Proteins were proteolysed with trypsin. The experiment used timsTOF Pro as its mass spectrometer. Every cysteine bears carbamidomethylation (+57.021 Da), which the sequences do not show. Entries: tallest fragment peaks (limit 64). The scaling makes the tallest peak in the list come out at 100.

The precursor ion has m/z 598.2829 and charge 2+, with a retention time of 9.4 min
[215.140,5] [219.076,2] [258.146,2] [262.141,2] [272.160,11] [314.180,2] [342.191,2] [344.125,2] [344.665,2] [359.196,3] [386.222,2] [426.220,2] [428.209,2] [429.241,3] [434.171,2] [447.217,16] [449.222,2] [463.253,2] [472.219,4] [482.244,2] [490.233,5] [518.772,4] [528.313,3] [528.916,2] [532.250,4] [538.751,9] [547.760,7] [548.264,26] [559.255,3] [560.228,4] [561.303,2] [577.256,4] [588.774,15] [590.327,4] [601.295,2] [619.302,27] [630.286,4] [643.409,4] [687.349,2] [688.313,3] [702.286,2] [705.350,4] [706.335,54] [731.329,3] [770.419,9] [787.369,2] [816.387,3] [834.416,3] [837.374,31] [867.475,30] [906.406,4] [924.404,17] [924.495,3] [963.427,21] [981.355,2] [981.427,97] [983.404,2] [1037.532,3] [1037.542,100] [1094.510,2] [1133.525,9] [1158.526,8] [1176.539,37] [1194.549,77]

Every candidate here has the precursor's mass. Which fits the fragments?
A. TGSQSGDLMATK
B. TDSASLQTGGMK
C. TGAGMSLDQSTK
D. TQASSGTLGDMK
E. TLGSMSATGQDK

Choose E, TLGSMSATGQDK. Matched b and y ions by option: 2 for A, 2 for B, 3 for C, 2 for D and 15 for E.

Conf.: very strong, 99%
Explained peaks: 215.140 -> b2, 258.146 -> int(LGS), 262.141 -> y2, 272.160 -> b3, 344.665 -> y7-H2O 2+, 359.196 -> b4, 447.217 -> y4, 472.219 -> b5-H2O, 490.233 -> b5, 538.751 -> y11-H2O 2+, 547.760 -> y11 2+, 548.264 -> y5, 559.255 -> b6-H2O, 577.256 -> b6, 601.295 -> y6-H2O, 619.302 -> y6, 630.286 -> b7-H2O, 688.313 -> y7-H2O, 706.335 -> y7, 731.329 -> b8-H2O, 837.374 -> y8, 906.406 -> y9-H2O, 924.404 -> y9, 963.427 -> y10-H2O, 981.427 -> y10, 1094.510 -> y11